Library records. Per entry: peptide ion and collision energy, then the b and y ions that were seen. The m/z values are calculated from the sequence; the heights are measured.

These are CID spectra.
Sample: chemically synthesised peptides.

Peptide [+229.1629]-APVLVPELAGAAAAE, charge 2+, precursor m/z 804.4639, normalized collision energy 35
pico 361.1718 intens. 37 y4
pico 489.2303 intens. 74 y6
pico 497.3285 intens. 37 b3
pico 560.2675 intens. 185 y7
pico 610.4125 intens. 185 b4
pico 673.3515 intens. 37 y8
pico 709.4810 intens. 1000 b5
pico 899.4469 intens. 703 y10
pico 935.5764 intens. 37 b7
pico 998.5153 intens. 74 y11
pico 1048.6604 intens. 74 b8
pico 1111.5994 intens. 74 y12
pico 1119.6975 intens. 148 b9
pico 1176.7190 intens. 37 b10
pico 1247.7561 intens. 111 b11

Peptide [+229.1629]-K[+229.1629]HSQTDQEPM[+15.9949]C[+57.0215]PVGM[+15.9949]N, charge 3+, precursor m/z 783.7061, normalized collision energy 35
pico 280.0962 intens. 10 y2
pico 337.1176 intens. 50 y3
pico 470.2924 intens. 20 b4++
pico 520.8163 intens. 10 b5++
pico 533.2388 intens. 160 y5
pico 578.3298 intens. 170 b6++
pico 642.3591 intens. 100 b7++
pico 693.2695 intens. 110 y6
pico 706.8804 intens. 1000 b8++
pico 755.4067 intens. 20 b9++
pico 828.9244 intens. 340 b10++
pico 908.9398 intens. 460 b11++
pico 937.3576 intens. 220 y8
pico 939.5776 intens. 30 b4
pico 957.4661 intens. 20 b12++
pico 1007.0004 intens. 980 b13++
pico 1035.5111 intens. 180 b14++
pico 1066.4003 intens. 10 y9
pico 1109.0288 intens. 30 b15++
pico 1155.6522 intens. 30 b6
pico 1194.4587 intens. 20 y10
pico 1412.7534 intens. 20 b8

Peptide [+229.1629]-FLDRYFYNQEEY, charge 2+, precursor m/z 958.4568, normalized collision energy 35
pico 377.2386 intens. 90 b1
pico 490.3227 intens. 70 b2
pico 536.2949 intens. 30 b6++
pico 605.3496 intens. 610 b3
pico 617.8265 intens. 50 b7++
pico 674.8480 intens. 240 b8++
pico 682.2679 intens. 20 y5
pico 738.8773 intens. 460 b9++
pico 761.4507 intens. 90 b4
pico 770.3412 intens. 10 y11++
pico 803.3986 intens. 760 b10++
pico 845.3312 intens. 70 y6
pico 867.9199 intens. 1000 b11++
pico 924.5141 intens. 70 b5
pico 1071.5825 intens. 170 b6
pico 1155.4629 intens. 10 y8
pico 1234.6458 intens. 190 b7
pico 1311.5641 intens. 550 y9
pico 1348.6887 intens. 120 b8
pico 1426.5909 intens. 70 y10
pico 1476.7473 intens. 70 b9
pico 1539.6750 intens. 80 y11
pico 1605.7899 intens. 50 b10

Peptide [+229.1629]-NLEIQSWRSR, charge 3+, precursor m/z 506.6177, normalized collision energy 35
pico 175.1190 intens. 40 y1
pico 262.1510 intens. 40 y2
pico 302.6693 intens. 20 y4++
pico 344.2131 intens. 70 b1
pico 346.1854 intens. 30 y5++
pico 410.2146 intens. 40 y6++
pico 418.2521 intens. 10 y3
pico 457.2972 intens. 220 b2
pico 466.7567 intens. 1000 y7++
pico 531.2780 intens. 30 y8++
pico 586.3398 intens. 900 b3
pico 587.8200 intens. 380 y9++
pico 604.3314 intens. 40 y4
pico 628.8511 intens. 120 b8++
pico 672.3671 intens. 210 b9++
pico 691.3634 intens. 70 y5
pico 699.4238 intens. 170 b4
pico 819.4220 intens. 20 y6
pico 827.4824 intens. 50 b5
pico 914.5145 intens. 20 b6

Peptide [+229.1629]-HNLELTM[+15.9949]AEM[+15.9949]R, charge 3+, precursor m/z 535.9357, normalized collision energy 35
pico 175.1190 intens. 40 y1
pico 241.1397 intens. 110 b2++
pico 297.6817 intens. 300 b3++
pico 322.1544 intens. 110 y2
pico 335.1384 intens. 80 y5++
pico 362.2030 intens. 1000 b4++
pico 367.2291 intens. 90 b1
pico 385.6622 intens. 370 y6++
pico 418.7450 intens. 620 b5++
pico 442.2043 intens. 350 y7++
pico 451.1969 intens. 250 y3
pico 469.2689 intens. 330 b6++
pico 481.2720 intens. 150 b2
pico 506.7255 intens. 70 y8++
pico 522.2341 intens. 420 y4
pico 542.7866 intens. 90 b7++
pico 563.2676 intens. 20 y9++
pico 578.3051 intens. 260 b8++
pico 594.3561 intens. 180 b3
pico 620.2890 intens. 20 y10++
pico 642.8264 intens. 100 b9++
pico 669.2695 intens. 400 y5
pico 716.3441 intens. 190 b10++
pico 723.3987 intens. 340 b4
pico 770.3171 intens. 450 y6
pico 836.4828 intens. 180 b5
pico 883.4012 intens. 220 y7
pico 937.5305 intens. 30 b6
pico 1012.4438 intens. 90 y8

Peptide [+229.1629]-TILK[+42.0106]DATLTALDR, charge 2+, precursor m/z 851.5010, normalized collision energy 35
pico 331.2179 intens. 200 b1
pico 344.7030 intens. 30 y6++
pico 403.2299 intens. 10 y3
pico 444.3019 intens. 200 b2
pico 457.2814 intens. 80 b6++
pico 474.2671 intens. 50 y4
pico 507.8053 intens. 60 b7++
pico 557.3860 intens. 210 b3
pico 575.3148 intens. 110 y5
pico 614.8712 intens. 20 b9++
pico 629.8537 intens. 20 y11++
pico 686.3958 intens. 20 y12++
pico 688.3988 intens. 70 y6
pico 706.9318 intens. 10 b11++
pico 727.4915 intens. 210 b4
pico 789.4465 intens. 90 y7
pico 842.5185 intens. 1000 b5
pico 860.4836 intens. 630 y8
pico 913.5556 intens. 150 b6
pico 975.5106 intens. 270 y9
pico 1014.6033 intens. 130 b7
pico 1127.6874 intens. 70 b8
pico 1145.6161 intens. 270 y10
pico 1228.7350 intens. 60 b9
pico 1258.7002 intens. 260 y11
pico 1299.7721 intens. 10 b10
pico 1371.7842 intens. 170 y12
pico 1412.8562 intens. 30 b11
pico 1527.8832 intens. 190 b12

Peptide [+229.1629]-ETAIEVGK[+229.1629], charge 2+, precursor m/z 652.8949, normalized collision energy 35
pico 331.2077 intens. 170 y4++
pico 359.2128 intens. 420 b1
pico 376.2757 intens. 210 y1
pico 433.2972 intens. 760 y2
pico 460.2605 intens. 300 b2
pico 473.7922 intens. 10 y7++
pico 531.2976 intens. 700 b3
pico 532.3656 intens. 910 y3
pico 661.4082 intens. 570 y4
pico 773.4243 intens. 1000 b5
pico 774.4922 intens. 690 y5
pico 845.5294 intens. 380 y6
pico 872.4927 intens. 500 b6
pico 929.5141 intens. 170 b7
pico 946.5771 intens. 650 y7

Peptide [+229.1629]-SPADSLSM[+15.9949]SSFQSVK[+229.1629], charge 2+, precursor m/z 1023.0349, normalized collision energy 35
pico 376.2757 intens. 500 y1
pico 475.3441 intens. 250 y2
pico 485.2921 intens. 125 b3
pico 562.3762 intens. 250 y3
pico 600.3190 intens. 1000 b4
pico 800.4351 intens. 250 b6
pico 837.5032 intens. 250 y5
pico 864.9374 intens. 250 y14++
pico 887.4672 intens. 250 b7
pico 924.5352 intens. 250 y6
pico 1245.6346 intens. 125 y9
pico 1445.7507 intens. 875 y11
pico 1669.7941 intens. 125 b14
pico 1728.8676 intens. 125 y14